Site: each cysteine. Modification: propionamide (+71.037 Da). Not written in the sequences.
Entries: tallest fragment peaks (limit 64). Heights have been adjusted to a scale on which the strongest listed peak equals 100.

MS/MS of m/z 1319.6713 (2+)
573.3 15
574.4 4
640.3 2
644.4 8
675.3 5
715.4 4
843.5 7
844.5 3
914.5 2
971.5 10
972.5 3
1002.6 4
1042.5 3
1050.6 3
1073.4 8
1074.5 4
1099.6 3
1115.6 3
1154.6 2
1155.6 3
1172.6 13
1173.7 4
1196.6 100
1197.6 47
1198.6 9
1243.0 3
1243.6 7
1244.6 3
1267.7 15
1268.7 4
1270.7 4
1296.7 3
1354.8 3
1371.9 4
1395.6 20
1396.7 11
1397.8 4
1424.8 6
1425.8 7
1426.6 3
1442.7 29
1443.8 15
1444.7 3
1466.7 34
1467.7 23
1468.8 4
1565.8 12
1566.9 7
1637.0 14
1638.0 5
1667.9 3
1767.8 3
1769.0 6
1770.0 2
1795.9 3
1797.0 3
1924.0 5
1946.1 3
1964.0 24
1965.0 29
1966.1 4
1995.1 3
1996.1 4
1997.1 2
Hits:
  FGVTAQAPVMAVAAGAPGAGAGAAAPAEEK [99%]
Theoretical neutral mass: 2637.3221 Da
Share of listed intensity explained: 86%
Bond coverage: 16 of 29
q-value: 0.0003
Precursor neutral mass: 2637.328 Da
Residues whose order the peaks leave open: F1-A7, P8-V9, A14-G15, G22-A23, P26-K30
Peak annotations:
573.3 → y5+
644.4 → y6+
715.4 → y7+
914.5 → y10+
971.5 → y11+
1042.5 → y12+
1099.6 → y13+
1196.6 → y14+
1267.7 → y15+
1395.6 → y17+
1466.7 → y18+
1565.8 → y19+
1637.0 → y20+
1767.8 → y21+
1964.0 → y23+
675.3 → b7+
1002.6 → b10+
1172.6 → b12+
1243.6 → b13+
1442.7 → b16+
1667.9 → b19+
1795.9 → b21+
1924.0 → b23+
1946.1 → y23-H2O+
1154.6 → b12-H2O+
1155.6 → b12-NH3+
1296.7 → b14-H2O+
1354.8 → b15-NH3+
1424.8 → b16-H2O+
1425.8 → b16-NH3+
574.4 → y5+ iso1
972.5 → y11+ iso1
1173.7 → b12+ iso1
1197.6 → y14+ iso1
1244.6 → b13+ iso1
1268.7 → y15+ iso1
1396.7 → y17+ iso1
1426.6 → b16-NH3+ iso1
1443.8 → b16+ iso1
1467.7 → y18+ iso1
1566.9 → y19+ iso1
1638.0 → y20+ iso1
1797.0 → b21+ iso1
1965.0 → y23+ iso1

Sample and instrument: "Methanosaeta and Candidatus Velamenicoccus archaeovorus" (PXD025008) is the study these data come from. The sample: run type: fraction series; organism: Methanosaeta and Candidatus Velamenicoccus archaeovorus (enrichment culture); material: cells; medium: methanogenic medium with limonene as carbon source; extract: 10 000 S pellet (10kS cells); fraction: gel slice 10. Protease for the digest: trypsin. Instrument and fragmentation method: LTQ Orbitrap Velos, CID. Fragment tolerance: 0.5 m/z.